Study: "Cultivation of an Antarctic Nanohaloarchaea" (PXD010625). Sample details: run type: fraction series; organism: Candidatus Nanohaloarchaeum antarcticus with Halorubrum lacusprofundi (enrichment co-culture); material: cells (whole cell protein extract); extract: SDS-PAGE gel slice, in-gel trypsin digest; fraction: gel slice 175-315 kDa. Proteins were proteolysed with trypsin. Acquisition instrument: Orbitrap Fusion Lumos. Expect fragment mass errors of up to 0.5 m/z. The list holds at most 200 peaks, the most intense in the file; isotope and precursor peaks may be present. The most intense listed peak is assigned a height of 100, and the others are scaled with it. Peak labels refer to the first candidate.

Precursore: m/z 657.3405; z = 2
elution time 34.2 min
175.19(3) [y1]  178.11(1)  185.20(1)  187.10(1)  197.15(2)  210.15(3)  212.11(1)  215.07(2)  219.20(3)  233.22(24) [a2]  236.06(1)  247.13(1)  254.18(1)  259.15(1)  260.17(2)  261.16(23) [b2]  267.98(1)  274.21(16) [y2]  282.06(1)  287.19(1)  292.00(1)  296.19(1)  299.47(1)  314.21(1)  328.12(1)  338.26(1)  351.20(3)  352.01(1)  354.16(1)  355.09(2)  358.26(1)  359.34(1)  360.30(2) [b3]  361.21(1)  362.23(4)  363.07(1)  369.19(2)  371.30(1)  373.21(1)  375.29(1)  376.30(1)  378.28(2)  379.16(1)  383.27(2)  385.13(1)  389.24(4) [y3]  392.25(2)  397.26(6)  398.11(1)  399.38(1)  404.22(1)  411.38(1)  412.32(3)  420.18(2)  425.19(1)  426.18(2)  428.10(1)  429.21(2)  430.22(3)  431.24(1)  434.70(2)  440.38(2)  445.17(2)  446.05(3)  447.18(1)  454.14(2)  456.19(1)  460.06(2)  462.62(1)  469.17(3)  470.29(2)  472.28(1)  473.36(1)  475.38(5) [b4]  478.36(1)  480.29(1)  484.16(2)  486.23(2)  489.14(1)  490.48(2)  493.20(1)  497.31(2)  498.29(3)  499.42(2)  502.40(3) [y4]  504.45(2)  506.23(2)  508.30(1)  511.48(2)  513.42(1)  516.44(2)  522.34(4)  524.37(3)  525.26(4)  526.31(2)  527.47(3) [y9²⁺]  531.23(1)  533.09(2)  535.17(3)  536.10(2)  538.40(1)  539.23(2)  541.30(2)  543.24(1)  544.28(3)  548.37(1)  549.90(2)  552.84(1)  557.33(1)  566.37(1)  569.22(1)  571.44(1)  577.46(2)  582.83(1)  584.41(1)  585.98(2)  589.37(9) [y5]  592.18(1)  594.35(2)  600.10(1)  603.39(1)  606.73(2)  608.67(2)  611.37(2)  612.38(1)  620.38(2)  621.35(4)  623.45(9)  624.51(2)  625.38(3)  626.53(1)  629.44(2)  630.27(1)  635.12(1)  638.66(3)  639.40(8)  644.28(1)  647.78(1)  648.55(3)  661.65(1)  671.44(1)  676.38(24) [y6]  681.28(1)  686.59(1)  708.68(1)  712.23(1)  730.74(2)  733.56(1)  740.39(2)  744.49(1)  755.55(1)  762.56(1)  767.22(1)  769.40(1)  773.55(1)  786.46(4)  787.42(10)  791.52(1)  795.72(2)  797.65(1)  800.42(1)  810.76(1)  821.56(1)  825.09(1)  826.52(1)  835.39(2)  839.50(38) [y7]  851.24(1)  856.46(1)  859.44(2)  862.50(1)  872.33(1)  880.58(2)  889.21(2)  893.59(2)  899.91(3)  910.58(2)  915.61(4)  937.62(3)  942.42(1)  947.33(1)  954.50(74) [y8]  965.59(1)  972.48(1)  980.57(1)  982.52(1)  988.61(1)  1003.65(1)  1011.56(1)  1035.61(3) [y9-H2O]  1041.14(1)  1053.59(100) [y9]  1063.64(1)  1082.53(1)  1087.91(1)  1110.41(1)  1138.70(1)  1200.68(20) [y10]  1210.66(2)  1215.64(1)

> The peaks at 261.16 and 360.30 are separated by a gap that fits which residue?
The gap comes to 99.14. The residue that fits is valine (V), residue mass 99.07.

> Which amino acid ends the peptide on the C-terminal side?
R = arginine.

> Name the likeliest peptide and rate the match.
IFVDYSSLDVR [near certain, 99%]

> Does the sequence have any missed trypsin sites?
Count: 0.

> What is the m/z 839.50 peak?
Ion: y7. m/z: 839.50. Corresponds to the last 7 residues (YSSLDVR), charge 1+.